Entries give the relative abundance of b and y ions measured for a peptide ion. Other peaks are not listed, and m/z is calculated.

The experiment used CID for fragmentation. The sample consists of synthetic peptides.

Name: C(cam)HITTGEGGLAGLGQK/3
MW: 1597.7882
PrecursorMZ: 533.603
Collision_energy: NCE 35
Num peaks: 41
223.14 1 y4^2
251.65 1 y5^2
275.17 4 y2
287.17 2 y6^2
298.10 1 b2
332.19 18 y3
335.65 2 b6^2
343.71 5 y7^2
372.22 4 y8^2
400.73 13 y9^2
411.18 2 b3
428.68 7 b8^2
445.28 10 y4
457.20 11 b9^2
465.26 2 y10^2
493.77 3 y11^2
502.30 78 y5
512.23 5 b4
513.74 100 b10^2
544.29 1 y12^2
549.26 89 b11^2
573.34 54 y6
577.77 17 b12^2
594.81 1 y13^2
613.28 1 b5
634.31 37 b13^2
651.36 2 y14^2
662.82 12 b14^2
670.30 2 b6
686.42 5 y7
726.85 30 b15^2
743.44 4 y8
799.34 8 b7
800.46 5 y9
856.36 3 b8
913.38 14 b9
929.51 1 y10
1026.47 2 b10
1097.50 1 b11
1154.53 1 b12
1267.61 1 b13

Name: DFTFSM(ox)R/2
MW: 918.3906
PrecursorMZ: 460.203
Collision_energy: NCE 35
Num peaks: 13
175.12 7 y1
263.10 34 b2
278.63 1 y4^2
322.15 3 y2
329.15 9 y5^2
364.15 23 b3
409.19 25 y3
511.22 3 b4
556.25 42 y4
598.25 2 b5
657.30 100 y5
745.29 3 b6
804.37 1 y6

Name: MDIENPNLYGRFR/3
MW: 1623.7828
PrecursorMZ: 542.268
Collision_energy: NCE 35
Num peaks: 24
175.12 1 y1
247.07 15 b2
268.16 1 y4^2
322.19 1 y2
349.69 1 y5^2
360.16 5 b3
463.25 1 y7^2
478.29 1 y3
489.20 3 b4
511.78 14 y8^2
535.31 1 y4
568.80 21 y9^2
603.24 2 b5
633.32 55 y10^2
652.31 1 b11^2
689.86 100 y11^2
698.37 1 y5
700.30 1 b6
747.38 93 y12^2
811.46 1 y6
814.34 1 b7
925.50 1 y7
927.42 1 b8
1090.49 1 b9

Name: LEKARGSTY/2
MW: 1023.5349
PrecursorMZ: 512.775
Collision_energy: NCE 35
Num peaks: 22
182.08 20 y1
243.13 18 b2
283.13 6 y2
292.15 4 y5^2
299.69 3 b5^2
327.66 1 y6^2
328.20 1 b6^2
371.23 4 b3
371.71 1 b7^2
391.71 100 y7^2
422.24 16 b8^2
427.18 6 y4
442.27 14 b4
456.23 37 y8^2
583.28 33 y5
598.37 7 b5
654.32 60 y6
655.39 26 b6
742.42 6 b7
782.42 58 y7
843.47 1 b8
911.46 7 y8

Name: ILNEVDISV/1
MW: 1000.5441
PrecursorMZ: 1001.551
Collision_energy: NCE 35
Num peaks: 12
318.20 1 y3
341.22 1 b3
433.23 1 y4
470.26 5 b4
532.30 1 y5
569.33 14 b5
661.34 1 y6
684.36 42 b6
775.38 3 y7
797.44 100 b7
884.47 41 b8
888.47 1 y8

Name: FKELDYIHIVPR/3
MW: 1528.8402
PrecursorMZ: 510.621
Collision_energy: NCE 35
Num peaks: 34
175.12 1 y1
186.12 1 y3^2
203.11 1 b3^2
242.67 1 y4^2
272.17 5 y2
276.17 9 b2
311.20 19 y5^2
367.74 2 y6^2
371.24 12 y3
398.70 1 b6^2
405.21 5 b3
449.27 31 y7^2
455.24 1 b7^2
484.32 19 y4
518.30 1 b4
523.77 5 b8^2
563.32 22 y9^2
580.31 2 b9^2
621.38 15 y5
627.85 100 y10^2
629.85 2 b10^2
633.32 11 b5
678.37 1 b11^2
691.89 6 y11^2
734.47 2 y6
796.39 2 b6
897.53 1 y7
909.47 5 b7
1012.56 1 y8
1046.53 1 b8
1125.64 1 y9
1159.61 1 b9
1254.68 1 y10
1258.68 1 b10

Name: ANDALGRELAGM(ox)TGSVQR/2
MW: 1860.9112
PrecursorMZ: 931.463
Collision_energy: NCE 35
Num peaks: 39
301.11 1 b3
303.18 1 y2
372.15 1 b4
402.25 2 y3
485.24 1 b5
489.28 1 y4
506.26 1 b10^2
518.27 1 y10^2
542.26 1 b6
546.30 6 y5
608.29 1 b12^2
647.35 5 y6
660.84 1 y12^2
687.33 1 b14^2
689.35 3 y13^2
698.36 5 b7
745.89 3 y14^2
780.38 1 b16^2
781.41 100 y15^2
794.38 2 y7
827.40 8 b8
838.92 6 y16^2
844.41 1 b17^2
851.40 6 y8
922.44 37 y9
940.48 4 b9
1011.52 9 b10
1035.53 7 y10
1068.54 4 b11
1164.57 6 y11
1215.58 5 b12
1316.63 2 b13
1320.67 1 y12
1373.65 1 b14
1377.69 1 y13
1460.68 1 b15
1559.75 3 b16
1561.81 1 y15
1687.81 5 b17

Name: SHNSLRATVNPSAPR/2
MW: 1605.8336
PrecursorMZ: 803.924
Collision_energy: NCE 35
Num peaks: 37
225.10 5 b2
272.17 13 y2
339.14 8 b3
343.21 7 y3
421.23 1 y8^2
426.17 11 b4
430.24 4 y4
434.23 3 b8^2
483.76 5 b9^2
527.29 72 y5
534.80 6 y10^2
539.26 11 b5
540.78 25 b10^2
589.31 3 b11^2
591.34 13 y11^2
632.82 15 b12^2
634.86 20 y12^2
641.34 43 y6
668.34 15 b13^2
691.88 16 y13^2
695.36 26 b6
740.40 41 y7
760.41 26 y14^2
766.40 10 b7
841.45 39 y8
867.44 6 b8
912.49 100 y9
966.51 26 b9
1068.59 5 y10
1080.55 81 b10
1177.61 2 b11
1181.67 2 y11
1264.64 11 b12
1268.71 1 y12
1335.68 70 b13
1382.75 4 y13
1432.73 13 b14

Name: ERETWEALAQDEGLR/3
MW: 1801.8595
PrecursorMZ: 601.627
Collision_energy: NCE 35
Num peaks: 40
173.12 1 y3^2
175.12 7 y1
208.10 1 b3^2
258.62 4 b4^2
286.15 4 b2
288.20 11 y2
295.15 1 y5^2
345.22 20 y3
351.66 3 b5^2
359.18 14 y6^2
415.19 6 b3
416.19 8 b6^2
451.24 41 y8^2
451.70 41 b7^2
474.27 23 y4
486.76 16 y9^2
508.25 72 b8^2
516.24 13 b4
543.76 100 b9^2
551.28 13 y10^2
589.29 67 y5
644.32 5 y11^2
665.31 31 b11^2
694.84 5 y12^2
702.32 15 b5
717.35 78 y6
729.83 15 b12^2
758.34 17 b13^2
759.37 10 y13^2
788.39 71 y7
814.88 24 b14^2
831.36 13 b6
837.42 12 y14^2
901.47 10 y8
902.40 33 b7
972.51 5 y9
1015.48 14 b8
1086.52 7 b9
1101.55 1 y10
1214.58 1 b10

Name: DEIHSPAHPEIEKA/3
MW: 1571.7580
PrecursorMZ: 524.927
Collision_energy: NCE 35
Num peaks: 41
174.10 1 y3^2
218.15 9 y2
230.64 1 y4^2
245.08 41 b2
248.11 1 b4^2
291.63 1 b5^2
295.16 1 y5^2
340.16 7 b6^2
343.69 95 y6^2
347.19 3 y3
358.16 8 b3
375.67 2 b7^2
412.22 12 y7^2
444.20 100 b8^2
447.74 7 y8^2
460.28 13 y4
492.73 9 b9^2
495.22 51 b4
496.26 29 y9^2
539.78 54 y10^2
557.25 11 b10^2
582.25 17 b5
589.32 6 y5
608.31 68 y11^2
613.79 19 b11^2
664.85 26 y12^2
678.31 55 b12^2
679.30 65 b6
686.37 82 y6
729.37 1 y13^2
742.36 30 b13^2
750.34 24 b7
823.43 3 y7
887.40 36 b8
894.47 1 y8
984.45 1 b9
991.52 14 y9
1078.55 3 y10
1113.50 1 b10
1226.58 1 b11
1355.62 1 b12

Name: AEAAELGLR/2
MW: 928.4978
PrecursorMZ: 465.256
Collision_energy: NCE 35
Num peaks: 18
175.12 8 y1
201.09 39 b2
272.12 23 b3
288.20 12 y2
294.18 1 y5^2
343.16 16 b4
345.22 40 y3
365.22 17 y7^2
429.74 14 y8^2
458.31 28 y4
472.20 6 b5
585.29 26 b6
587.35 37 y5
642.31 8 b7
658.39 33 y6
729.43 100 y7
755.39 7 b8
858.47 1 y8

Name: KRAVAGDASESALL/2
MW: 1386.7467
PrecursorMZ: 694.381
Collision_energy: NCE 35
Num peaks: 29
245.19 3 y2
285.20 1 b2
316.22 1 y3
349.70 1 b7^2
356.24 1 b3
385.22 2 b8^2
403.26 1 y4
428.74 2 b9^2
455.31 7 b4
493.26 4 b10^2
526.35 7 b5
532.30 1 y5
536.77 5 b11^2
572.29 46 b12^2
583.37 3 b6
628.83 100 b13^2
698.39 7 b7
769.43 8 b8
805.39 1 y8
856.46 4 b9
862.42 1 y9
933.45 1 y10
985.51 10 b10
1032.52 1 y11
1072.54 2 b11
1103.56 1 y12
1143.58 9 b12
1256.66 1 b13
1259.66 2 y13